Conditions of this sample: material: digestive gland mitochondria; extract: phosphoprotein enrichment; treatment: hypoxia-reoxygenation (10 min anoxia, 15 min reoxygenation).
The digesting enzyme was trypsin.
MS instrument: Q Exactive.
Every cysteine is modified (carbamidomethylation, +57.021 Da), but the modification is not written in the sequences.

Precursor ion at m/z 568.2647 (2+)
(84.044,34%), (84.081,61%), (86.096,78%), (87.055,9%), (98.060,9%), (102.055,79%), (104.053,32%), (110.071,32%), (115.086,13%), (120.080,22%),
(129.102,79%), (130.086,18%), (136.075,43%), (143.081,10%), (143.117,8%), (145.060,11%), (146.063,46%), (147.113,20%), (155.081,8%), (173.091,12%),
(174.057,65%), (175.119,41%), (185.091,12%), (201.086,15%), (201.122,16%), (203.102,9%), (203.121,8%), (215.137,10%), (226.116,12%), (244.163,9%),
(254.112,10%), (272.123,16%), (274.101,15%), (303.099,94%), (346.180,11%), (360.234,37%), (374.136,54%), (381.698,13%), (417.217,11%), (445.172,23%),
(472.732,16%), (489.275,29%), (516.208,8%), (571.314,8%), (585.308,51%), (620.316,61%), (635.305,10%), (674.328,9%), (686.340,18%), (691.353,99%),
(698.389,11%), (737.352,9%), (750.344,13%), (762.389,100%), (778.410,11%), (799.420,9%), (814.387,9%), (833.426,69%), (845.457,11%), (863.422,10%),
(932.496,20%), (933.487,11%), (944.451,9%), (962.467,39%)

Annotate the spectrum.
y(1) = 175.119; y(3) = 360.234; y(4) = 489.275; y(5) = 620.316; y(6) = 691.353; y(6)²⁺ = 346.180; y(7) = 762.389; y(7)²⁺ = 381.698; y(8) = 833.426; y(8)²⁺ = 417.217; y(9) = 962.467; b(1) = 174.057; b(2) = 303.099; b(3) = 374.136; b(4) = 445.172; b(5) = 516.208; y(6)-NH3 = 674.328; y(9)-H2O = 944.451; y(9)-H2O²⁺ = 472.732; a(1) = 146.063; int AA-CO = 115.086; int AA = 143.081; int EA-CO = 173.091; int EA = 201.086; int EAA-H2O = 254.112; int EAA = 272.123; Imm-E-H2O = 84.044; Imm-K-NH3 = 84.081; Imm-E = 102.055; Imm-M = 104.053

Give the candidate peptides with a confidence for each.
[Acetyl]-MEAAAMEGKR [0.99]